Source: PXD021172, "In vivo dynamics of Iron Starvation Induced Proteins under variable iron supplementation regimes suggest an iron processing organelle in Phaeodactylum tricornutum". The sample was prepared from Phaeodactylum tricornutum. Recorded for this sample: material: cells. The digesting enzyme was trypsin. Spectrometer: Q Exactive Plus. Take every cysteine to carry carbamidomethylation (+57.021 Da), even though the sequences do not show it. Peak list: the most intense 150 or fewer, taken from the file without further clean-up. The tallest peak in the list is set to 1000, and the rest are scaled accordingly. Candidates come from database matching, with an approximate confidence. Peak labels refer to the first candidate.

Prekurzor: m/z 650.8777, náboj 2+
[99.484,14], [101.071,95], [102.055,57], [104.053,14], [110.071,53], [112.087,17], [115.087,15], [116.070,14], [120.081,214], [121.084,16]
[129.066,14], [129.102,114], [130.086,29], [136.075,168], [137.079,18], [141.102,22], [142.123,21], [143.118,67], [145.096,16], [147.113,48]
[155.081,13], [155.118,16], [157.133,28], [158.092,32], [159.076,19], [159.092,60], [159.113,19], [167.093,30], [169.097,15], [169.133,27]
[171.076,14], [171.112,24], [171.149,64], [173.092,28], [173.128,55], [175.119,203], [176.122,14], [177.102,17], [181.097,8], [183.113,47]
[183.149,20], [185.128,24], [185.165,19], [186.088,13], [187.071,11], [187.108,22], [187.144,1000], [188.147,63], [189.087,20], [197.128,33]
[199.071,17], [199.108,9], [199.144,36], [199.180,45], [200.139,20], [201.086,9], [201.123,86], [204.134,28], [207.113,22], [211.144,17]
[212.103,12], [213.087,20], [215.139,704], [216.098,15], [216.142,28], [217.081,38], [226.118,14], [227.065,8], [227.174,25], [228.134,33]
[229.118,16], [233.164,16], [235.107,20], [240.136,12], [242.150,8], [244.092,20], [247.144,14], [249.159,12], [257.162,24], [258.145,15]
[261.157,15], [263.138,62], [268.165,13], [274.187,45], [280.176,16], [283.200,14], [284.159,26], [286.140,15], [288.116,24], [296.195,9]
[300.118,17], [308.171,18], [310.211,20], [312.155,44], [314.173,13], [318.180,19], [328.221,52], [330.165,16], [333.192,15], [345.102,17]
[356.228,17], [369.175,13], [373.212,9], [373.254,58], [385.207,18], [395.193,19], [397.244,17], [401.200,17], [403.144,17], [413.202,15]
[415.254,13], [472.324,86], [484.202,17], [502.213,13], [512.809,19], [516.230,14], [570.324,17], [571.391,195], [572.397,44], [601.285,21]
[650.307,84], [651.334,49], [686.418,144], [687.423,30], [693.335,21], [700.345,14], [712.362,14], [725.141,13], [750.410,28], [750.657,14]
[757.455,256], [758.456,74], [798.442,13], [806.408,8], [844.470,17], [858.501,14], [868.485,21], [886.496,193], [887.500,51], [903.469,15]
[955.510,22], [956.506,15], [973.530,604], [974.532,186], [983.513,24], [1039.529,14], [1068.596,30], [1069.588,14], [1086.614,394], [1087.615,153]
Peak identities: 102.055 [Imm-E] | 112.087 [Imm-R-NH3] | 158.092 [y1-NH3] | 159.076 [int. AD-CO] | 171.149 [int. VV-CO] | 173.092 [int. EA-CO] | 173.128 [int. LS-CO] | 175.119 [y1] | 176.122 [y1 13C] | 183.113 [int. LS-H2O] | 187.071 [int. AD] | 187.144 [a2] | 188.147 [a2 13C] | 189.087 [int. SE-CO] | 197.128 [b2-H2O] | 199.071 [int. SE-H2O] | 199.144 [int. VV] | 199.180 [int. LL-CO] | 201.086 [int. EA] | 201.123 [int. LS] | 215.139 [b2] | 216.142 [b2 13C] | 217.081 [int. SE] | 227.174 [int. LL] | 257.162 [y2-NH3] | 274.187 [y2] | 286.140 [int. ADV] | 288.116 [int. SEA] | 310.211 [b3-H2O] | 312.155 [int. LSE-H2O] | 328.221 [b3] | 330.165 [int. LSE] | 356.228 [y3-NH3] | 373.254 [y3] | 385.207 [int. ADVV] | 397.244 [b4-H2O] | 401.200 [int. LSEA] | 403.144 [int. SEAD] | 415.254 [b4] | 472.324 [y4] | 571.391 [y5] | 572.397 [y5 13C] | 686.418 [y6] | 687.423 [y6 13C] | 757.455 [y7] | 758.456 [y7 13C] | 868.485 [y8-H2O] | 886.496 [y8] | 887.500 [y8 13C] | 955.510 [y9-H2O] | 956.506 [y9-H2O 13C] | 973.530 [y9] | 974.532 [y9 13C] | 1068.596 [y10-H2O] | 1086.614 [y10] | 1087.615 [y10 13C]
Rank 1: TLLSEADVVVVR (almost certain)
Molecular formula: C57H101N15O19
Theoretical neutral mass: 1299.7398 Da
Precursor mass error: +0.8 ppm
Bonds covered: 10 of 11
Protein match: YtoQ family protein (PHATRDRAFT_46550, B7G1L9)
Location: 103-114
Species: Phaeodactylum tricornutum
Observed mass: 1299.741 Da
Residues the ladder does not order: T1-L2